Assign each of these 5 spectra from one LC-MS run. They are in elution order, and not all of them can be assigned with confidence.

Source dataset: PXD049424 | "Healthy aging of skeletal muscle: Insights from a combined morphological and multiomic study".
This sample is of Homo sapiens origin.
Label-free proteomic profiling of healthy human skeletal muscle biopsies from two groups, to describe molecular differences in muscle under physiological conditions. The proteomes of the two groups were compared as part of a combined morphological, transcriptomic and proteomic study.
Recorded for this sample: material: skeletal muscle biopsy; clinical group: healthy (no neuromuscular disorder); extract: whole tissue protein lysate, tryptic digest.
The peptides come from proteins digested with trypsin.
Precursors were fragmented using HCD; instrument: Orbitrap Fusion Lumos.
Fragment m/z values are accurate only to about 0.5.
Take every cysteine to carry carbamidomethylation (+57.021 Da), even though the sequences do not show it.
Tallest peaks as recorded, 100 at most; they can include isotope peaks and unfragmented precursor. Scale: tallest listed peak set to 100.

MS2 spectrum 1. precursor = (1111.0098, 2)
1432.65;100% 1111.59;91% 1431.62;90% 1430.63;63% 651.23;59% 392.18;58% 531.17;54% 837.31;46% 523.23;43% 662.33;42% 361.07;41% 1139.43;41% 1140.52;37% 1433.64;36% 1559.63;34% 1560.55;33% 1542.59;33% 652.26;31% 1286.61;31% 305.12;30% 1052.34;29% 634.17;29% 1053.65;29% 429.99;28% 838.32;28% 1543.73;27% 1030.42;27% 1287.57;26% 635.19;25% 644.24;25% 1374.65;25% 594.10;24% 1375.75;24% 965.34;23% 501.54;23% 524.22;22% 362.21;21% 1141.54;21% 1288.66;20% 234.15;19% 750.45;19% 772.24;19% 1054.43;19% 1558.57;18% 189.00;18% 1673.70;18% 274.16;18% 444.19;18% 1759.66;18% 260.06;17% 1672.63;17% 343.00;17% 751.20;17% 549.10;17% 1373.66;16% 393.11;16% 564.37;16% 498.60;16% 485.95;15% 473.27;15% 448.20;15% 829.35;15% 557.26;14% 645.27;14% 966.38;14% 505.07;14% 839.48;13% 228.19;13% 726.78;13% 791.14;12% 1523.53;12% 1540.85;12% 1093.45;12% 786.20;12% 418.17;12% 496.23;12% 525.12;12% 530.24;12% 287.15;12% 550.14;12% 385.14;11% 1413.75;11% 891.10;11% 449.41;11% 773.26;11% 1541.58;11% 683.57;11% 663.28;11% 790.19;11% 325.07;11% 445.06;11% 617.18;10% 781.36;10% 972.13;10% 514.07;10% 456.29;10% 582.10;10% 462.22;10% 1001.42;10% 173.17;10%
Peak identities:
* 234.15 = y2 +SK
* 305.12 = y3 +A
* 392.18 = y4 +S
* 523.23 = y5 +M
* 651.23 = y6 +Q
* 750.45 = y7 +V
* 837.31 = y8 +S
* 965.34 = y9 +Q
* 1052.34 = y10 +S
* 1139.43 = y11 +S
* 1286.61 = y12 +F
* 1373.66 = y13 +S
* 1430.63 = y14 +G
* 1558.57 = y15 +Q
* 189.00 = b2 +TS
* 361.07 = b4 +GD
* 462.22 = b5 +T
* 549.10 = b6 +S
* 662.33 = b7 +L
* 790.19 = b8 +Q
* 287.15 = y3-18
* 343.00 = b4-18
* 444.19 = b5-18
* 531.17 = b6-18
* 644.24 = b7-18
* 772.24 = b8-18
* 829.35 = b9-18
* 634.17 = a7 or y6-17
* 393.11 = y4 13C
* 645.27 = b7-18 13C
* 652.26 = y6 13C
* 663.28 = b7 13C
* 838.32 = y8 13C
* 966.38 = y9 13C
* 1140.52 = y11 13C
* 1287.57 = y12 13C
Hits:
- TSGDTSLQGSFSSQSVQMSASK picked at isotope +1 (confidence 0.80)
- TSGDTSLQGSFSSQ[+0.9840]SVQMSASK (confidence 0.05)

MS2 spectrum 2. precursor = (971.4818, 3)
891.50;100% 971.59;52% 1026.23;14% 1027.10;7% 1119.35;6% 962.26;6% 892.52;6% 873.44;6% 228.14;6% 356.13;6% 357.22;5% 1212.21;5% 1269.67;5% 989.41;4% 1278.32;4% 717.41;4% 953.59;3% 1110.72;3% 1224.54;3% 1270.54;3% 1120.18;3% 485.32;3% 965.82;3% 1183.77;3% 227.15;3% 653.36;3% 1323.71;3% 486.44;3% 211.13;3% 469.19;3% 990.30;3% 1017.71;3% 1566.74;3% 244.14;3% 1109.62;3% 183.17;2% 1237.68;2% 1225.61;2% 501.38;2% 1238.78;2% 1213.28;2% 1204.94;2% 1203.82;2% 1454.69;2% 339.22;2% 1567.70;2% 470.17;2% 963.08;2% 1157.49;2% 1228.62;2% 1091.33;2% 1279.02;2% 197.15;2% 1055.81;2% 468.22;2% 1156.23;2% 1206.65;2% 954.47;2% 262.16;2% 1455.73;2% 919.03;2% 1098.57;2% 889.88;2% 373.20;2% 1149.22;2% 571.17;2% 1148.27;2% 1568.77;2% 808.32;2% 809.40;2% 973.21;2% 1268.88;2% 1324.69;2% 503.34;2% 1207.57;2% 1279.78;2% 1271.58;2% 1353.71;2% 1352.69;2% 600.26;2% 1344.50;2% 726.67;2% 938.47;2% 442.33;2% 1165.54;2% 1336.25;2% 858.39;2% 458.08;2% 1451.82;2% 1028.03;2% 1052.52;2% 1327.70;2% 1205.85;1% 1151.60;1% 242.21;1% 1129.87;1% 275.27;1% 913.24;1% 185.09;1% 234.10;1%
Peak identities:
* 653.36 = y6
* 1109.62 = y9 +NWR
* 1224.54 = y10 +D
* 1323.71 = y11 +V
* 1454.69 = y12 +M
* 1026.23 = y17^2+
* 891.50 = y23^3+
* 356.13 = b3 +KLN
* 1225.61 = y10 13C
* 1324.69 = y11 13C
* 1455.73 = y12 13C
Hits:
- KLNFN[+0.9840]GEGEPEELMVDNWRPAQPLK (confidence 0.45)
- KLNFNGEGEPEELMVDN[+0.9840]WRPAQPLK (confidence 0.15)
- KLNFNGEGEPEELMVDNWRPAQPLK picked at isotope +1 (confidence 0.10)

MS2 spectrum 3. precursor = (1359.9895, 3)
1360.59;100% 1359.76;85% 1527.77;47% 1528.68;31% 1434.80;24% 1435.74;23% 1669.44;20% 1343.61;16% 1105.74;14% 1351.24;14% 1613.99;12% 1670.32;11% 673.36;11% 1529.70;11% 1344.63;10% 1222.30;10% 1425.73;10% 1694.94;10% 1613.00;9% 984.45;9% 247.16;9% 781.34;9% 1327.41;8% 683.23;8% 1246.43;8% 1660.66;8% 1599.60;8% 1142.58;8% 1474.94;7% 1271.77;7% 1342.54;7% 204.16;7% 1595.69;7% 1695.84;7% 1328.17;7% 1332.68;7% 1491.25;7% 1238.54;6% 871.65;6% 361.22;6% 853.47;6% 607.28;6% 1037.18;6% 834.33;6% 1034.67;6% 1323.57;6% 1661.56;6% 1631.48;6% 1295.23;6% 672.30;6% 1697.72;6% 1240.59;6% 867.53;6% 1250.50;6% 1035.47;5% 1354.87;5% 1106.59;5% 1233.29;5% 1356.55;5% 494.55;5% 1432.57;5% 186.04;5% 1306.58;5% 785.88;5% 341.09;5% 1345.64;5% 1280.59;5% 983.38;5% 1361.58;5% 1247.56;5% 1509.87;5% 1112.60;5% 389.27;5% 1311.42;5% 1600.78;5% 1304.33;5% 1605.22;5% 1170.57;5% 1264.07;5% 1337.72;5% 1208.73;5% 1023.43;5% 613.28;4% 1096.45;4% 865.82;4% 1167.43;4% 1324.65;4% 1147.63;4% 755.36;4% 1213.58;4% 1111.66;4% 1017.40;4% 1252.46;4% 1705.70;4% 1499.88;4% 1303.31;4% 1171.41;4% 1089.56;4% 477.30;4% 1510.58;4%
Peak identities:
* 361.22 = y3 +ITK
* 607.28 = y5 +MD
* 834.33 = y7 +NI
* 1034.67 = y9 +SL
* 1246.43 = y11 +PD
* 1343.61 = y12 +P
* 1527.77 = y14 +PS
* 1105.74 = y21^2+
* 1434.80 = y27^2+
* 1613.00 = y31^2+
* 247.16 = b2 +VM[+15.9949]
* 853.47 = b7
* 1023.43 = b9 +GI
* 1306.58 = b12 +GEP
* 1247.56 = y11 13C
* 1344.63 = y12 13C
* 1528.68 = y14 13C
Hits:
- VM[+15.9949]AENEYGIGEPTETTEPVKASEAPSPPDSLNIMDITK picked at isotope +1 (confidence 0.80)
- VM[+15.9949]AENEYGIGEPTETTEPVKASEAPSPPDSLN[+0.9840]IMDITK (confidence 0.05)
The extra dalton could be deamidation or an isotope peak.

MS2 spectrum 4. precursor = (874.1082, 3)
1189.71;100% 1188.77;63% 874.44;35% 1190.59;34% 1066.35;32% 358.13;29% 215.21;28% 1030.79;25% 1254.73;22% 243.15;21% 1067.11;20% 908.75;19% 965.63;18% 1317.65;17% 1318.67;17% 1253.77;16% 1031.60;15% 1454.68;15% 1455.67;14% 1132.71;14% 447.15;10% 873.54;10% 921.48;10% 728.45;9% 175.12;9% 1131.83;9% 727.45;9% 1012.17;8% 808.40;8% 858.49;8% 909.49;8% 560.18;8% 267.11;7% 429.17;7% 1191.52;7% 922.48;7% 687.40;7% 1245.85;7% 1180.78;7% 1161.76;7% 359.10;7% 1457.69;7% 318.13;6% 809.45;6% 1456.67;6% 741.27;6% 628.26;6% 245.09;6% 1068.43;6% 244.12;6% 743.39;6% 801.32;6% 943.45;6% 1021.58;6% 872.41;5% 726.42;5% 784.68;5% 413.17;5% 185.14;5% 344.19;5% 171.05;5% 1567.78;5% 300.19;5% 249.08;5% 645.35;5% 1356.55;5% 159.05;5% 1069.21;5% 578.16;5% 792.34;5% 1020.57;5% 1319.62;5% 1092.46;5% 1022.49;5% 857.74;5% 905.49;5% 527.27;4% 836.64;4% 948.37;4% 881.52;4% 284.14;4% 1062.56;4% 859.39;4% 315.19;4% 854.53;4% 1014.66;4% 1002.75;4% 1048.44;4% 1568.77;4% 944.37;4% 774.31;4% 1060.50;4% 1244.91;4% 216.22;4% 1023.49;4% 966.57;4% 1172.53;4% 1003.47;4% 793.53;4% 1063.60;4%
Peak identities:
* 175.12 = y1 +R
* 1021.58 = y8
* 728.45 = y12^2+
* 858.49 = y14^2+ +FL
* 908.75 = y15^2+ +T
* 965.63 = y16^2+ +L
* 1030.79 = y17^2+ +M
* 1066.35 = y18^2+ +A
* 1131.83 = y19^2+ +M
* 243.15 = b2 +IE
* 358.13 = b3 +D
* 560.18 = b5 +MA
* 792.34 = y6-17
* 215.21 = a2
* 1189.71 = y10 or y20^2+
* 359.10 = b3 13C
* 1022.49 = y8 13C
Hits:
- IEDMAMLTFLHEPAVLYN[+0.9840]LKDR (confidence 0.70)

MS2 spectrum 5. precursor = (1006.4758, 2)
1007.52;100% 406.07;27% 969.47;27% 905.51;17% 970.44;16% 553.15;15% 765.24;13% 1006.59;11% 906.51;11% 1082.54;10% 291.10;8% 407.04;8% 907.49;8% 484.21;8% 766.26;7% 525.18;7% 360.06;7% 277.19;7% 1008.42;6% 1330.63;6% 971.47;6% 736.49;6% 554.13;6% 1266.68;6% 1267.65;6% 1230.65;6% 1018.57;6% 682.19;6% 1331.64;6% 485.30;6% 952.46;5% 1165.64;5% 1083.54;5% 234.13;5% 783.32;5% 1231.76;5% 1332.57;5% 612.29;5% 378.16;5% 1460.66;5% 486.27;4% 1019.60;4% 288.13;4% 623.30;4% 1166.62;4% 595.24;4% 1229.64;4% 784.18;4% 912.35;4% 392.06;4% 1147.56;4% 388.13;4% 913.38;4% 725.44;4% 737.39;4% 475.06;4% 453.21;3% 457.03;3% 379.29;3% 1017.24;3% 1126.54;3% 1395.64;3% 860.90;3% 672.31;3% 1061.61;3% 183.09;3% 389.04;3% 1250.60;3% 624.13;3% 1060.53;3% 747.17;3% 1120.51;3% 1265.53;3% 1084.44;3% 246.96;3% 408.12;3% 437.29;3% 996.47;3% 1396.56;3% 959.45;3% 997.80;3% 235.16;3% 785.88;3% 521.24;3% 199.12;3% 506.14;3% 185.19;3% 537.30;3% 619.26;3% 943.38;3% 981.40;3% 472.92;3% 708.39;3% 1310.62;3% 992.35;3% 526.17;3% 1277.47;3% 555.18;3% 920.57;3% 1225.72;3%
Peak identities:
* 234.13 = y2 +SK
* 484.21 = y4 +HI
* 612.29 = y5 +Q
* 725.44 = y6 +L
* 969.47 = y8 +PM[+15.9949]
* 1082.54 = y9 +L
* 1229.64 = y10 +F
* 1330.63 = y11 +T
* 291.10 = b2 +[+27.9949]-MM
* 406.07 = b3 +D
* 553.15 = b4 +F
* 682.19 = b5 +E
* 783.32 = b6 +T
* 595.24 = y5-17
* 708.39 = y6-17
* 952.46 = y8-17
* 388.13 = b3-18
* 765.24 = b6-18
* 912.35 = b7-18
* 378.16 = a3
* 525.18 = a4
* 407.04 = b3 13C
* 554.13 = b4 13C
* 766.26 = b6-18 13C
* 970.44 = y8 13C
* 1083.54 = y9 13C
* 1331.64 = y11 13C
Hits:
- [+27.9949]-MMDFETFLPM[+15.9949]LQHISK (confidence 0.55)
- [+27.9949]-MMDFETFLP[+15.9949]MLQHISK (confidence 0.30)
Localization is not certain.